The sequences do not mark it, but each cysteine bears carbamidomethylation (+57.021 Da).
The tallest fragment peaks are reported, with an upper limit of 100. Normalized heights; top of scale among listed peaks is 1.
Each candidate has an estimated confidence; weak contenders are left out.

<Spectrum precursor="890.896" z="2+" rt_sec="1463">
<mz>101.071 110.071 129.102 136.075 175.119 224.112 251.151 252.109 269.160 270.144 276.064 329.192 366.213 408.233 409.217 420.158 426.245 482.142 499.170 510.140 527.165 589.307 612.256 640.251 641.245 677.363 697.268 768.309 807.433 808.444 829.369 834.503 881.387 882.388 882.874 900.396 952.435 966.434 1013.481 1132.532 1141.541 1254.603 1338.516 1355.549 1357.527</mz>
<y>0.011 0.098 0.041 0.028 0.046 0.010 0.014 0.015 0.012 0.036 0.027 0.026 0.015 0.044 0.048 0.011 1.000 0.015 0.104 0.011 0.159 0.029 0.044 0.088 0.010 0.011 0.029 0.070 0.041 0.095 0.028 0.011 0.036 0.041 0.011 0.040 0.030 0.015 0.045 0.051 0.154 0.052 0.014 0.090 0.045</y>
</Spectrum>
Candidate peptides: {"DCNHLGALACQDPPGR": 0.99}
Modified residues: only the fixed ones
Molecular formula: C71H113N25O25S2
Calculated mass: 1779.7781 Da
Bonds covered: 10 of 15
Source protein: Microtubule cross-linking factor 2 (MTCL2, O94964)
Position in protein: 1221-1236
Neutral mass: 1779.777 Da
Fragment assignments: 426.25 is y(4); 527.17 is b(4); 1141.54 is y(11); 499.17 is a(4); 110.07 is Imm-H; 1355.55 is b(12); 640.25 is b(5); 768.31 is b(7); 409.22 is y(4)-NH3; 175.12 is y(1); 1013.48 is y(9); 408.23 is y(4)-H2O; 612.26 is b(11)-NH3 2+; 882.39 is precursor-NH3 2+; 900.40 is y(8); 881.39 is b(8); 952.44 is b(9); 697.27 is b(6); 829.37 is y(7); 276.06 is b(2); 329.19 is y(3); 252.11 is internal NH; 1338.52 is b(12)-NH3; 251.15 is internal HL; 510.14 is b(4)-NH3; 101.07 is Imm-Q; 224.11 is internal NH-CO

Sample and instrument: The sample was taken from Homo sapiens. Sample details: run type: fraction series; strain: MHCC97H; material: cells; health: hepatocellular carcinoma; method: Q Exactive, data-dependent LC-MS/MS. The method of fragmentation was HCD.